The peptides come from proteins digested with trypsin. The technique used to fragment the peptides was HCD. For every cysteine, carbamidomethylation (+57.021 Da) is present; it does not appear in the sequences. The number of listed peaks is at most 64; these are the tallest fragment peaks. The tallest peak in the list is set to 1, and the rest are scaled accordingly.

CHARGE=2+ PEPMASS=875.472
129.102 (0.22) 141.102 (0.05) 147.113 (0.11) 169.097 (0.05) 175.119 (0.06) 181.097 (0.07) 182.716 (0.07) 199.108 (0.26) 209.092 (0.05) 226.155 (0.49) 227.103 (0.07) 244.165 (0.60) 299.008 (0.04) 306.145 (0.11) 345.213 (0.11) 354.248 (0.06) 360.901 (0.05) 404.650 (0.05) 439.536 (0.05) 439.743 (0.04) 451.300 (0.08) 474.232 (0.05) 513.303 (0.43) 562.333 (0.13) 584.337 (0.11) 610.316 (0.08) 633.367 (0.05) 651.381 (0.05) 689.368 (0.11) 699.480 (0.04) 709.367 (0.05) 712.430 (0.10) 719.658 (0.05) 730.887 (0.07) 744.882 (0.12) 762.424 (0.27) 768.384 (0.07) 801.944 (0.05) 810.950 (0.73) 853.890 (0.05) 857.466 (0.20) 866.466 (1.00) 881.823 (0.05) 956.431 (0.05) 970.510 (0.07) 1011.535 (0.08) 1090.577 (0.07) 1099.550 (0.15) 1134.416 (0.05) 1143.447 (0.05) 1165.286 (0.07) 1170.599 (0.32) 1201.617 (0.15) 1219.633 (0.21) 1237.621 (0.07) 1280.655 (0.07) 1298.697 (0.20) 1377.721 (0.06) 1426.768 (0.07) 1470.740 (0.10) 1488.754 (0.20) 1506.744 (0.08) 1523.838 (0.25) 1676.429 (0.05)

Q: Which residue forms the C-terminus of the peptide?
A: The residue is lysine (K).

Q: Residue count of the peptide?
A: Residues: 16.

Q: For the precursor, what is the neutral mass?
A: Neutral mass = 2 × (m/z − 1.00728) = 1748.929 Da.

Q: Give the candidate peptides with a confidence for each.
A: EPPKKAEEEKAPATPK
How sure: firm

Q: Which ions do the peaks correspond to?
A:
129.10 → y1-H2O
141.10 → internal-AP-CO
147.11 → y1
169.10 → internal-AP
199.11 → a2
209.09 → b2-H2O
226.16 → y2-H2O
227.10 → b2
244.17 → y2
306.15 → b3-H2O
345.21 → y3
354.25 → internal-PKK
451.30 → internal-PPKK
513.30 → y5
562.33 → b5-H2O
584.34 → y6
610.32 → b11-H2O^2
633.37 → b6-H2O
651.38 → b6
712.43 → y7
744.88 → b14-H2O^2
762.42 → y14^2
801.94 → y15-H2O^2
810.95 → y15^2
866.47 → parent-H2O^2
970.51 → y9
1170.60 → y11
1219.63 → b11-H2O
1298.70 → y12
1488.75 → b14-H2O
1523.84 → y14

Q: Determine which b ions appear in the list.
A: b2 and b6.

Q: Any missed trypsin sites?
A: 3, namely after K4, K5 and K10.

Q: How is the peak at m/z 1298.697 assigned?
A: The signal at m/z 1298.697 corresponds to y12, namely the last 12 residues (KAEEEKAPATPK), charge 1+.

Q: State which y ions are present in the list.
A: y1, y2, y3, y5, y6, y7, y9, y11, y12, y14 and y15.